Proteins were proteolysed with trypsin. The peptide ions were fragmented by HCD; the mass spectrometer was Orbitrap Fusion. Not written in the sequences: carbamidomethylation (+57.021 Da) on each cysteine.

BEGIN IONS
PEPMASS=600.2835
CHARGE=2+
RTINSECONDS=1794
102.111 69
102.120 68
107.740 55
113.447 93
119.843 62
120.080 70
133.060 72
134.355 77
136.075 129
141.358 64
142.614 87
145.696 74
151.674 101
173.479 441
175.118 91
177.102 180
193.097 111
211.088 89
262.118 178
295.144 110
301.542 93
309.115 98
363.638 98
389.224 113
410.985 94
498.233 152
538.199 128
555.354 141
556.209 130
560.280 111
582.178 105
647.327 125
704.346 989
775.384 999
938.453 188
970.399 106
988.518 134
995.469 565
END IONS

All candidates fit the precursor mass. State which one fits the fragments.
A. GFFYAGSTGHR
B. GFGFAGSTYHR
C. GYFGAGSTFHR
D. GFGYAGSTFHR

D = GFGYAGSTFHR. Totals of matched b and y ions: 3 for A, 5 for B, 4 for C and 8 for D.

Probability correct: 0.99
Fragment ions: y7 775.384, y6 704.346, y9 995.469, y8 938.453, a2 177.102, b3 262.118, y9 2+ 498.233, immonium Y 136.075, y5 647.327, y1 175.118, immonium F 120.080